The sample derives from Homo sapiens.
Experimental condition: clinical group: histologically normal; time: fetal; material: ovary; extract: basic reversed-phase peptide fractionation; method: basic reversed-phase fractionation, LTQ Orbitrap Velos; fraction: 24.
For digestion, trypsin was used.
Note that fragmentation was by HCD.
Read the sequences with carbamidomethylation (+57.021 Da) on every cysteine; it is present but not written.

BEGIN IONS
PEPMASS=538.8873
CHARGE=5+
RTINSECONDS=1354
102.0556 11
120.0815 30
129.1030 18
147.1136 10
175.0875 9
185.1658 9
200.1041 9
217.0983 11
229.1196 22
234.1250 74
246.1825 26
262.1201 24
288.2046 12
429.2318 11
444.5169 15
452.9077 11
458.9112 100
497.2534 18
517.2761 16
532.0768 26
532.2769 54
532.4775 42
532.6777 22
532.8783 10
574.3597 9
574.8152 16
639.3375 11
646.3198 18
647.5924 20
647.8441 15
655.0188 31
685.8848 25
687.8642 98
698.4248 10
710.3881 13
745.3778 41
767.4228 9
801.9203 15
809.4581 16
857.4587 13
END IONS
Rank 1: NFETLRIDVLDPEELKSESAKEK (0.90)
Modified residues: none | Backbone bonds with an ion: 8 of 22 | From protein: Protein PBDC1 (PBDC1, Q9BVG4) | Location: 78-100 | Precursor neutral mass: 2689.400 Da | Stretches of unproven order: N1-F2, T4-V9, E14-E22
Marked peaks: y12(3+) (458.9112); y12(2+) (687.8642); a2 (234.1250); y13(2+) (745.3778); immonium F (120.0815); b2 (262.1201); int ID (229.1196); y13(3+) (497.2534); y1-H2O (129.1030); y10(2+) (574.8152); y14(2+) (801.9203); b7-NH3 (857.4587); b7-NH3(2+) (429.2318); immonium E (102.0556); y11(2+) (639.3375); y1 (147.1136); y20(3+) (767.4228)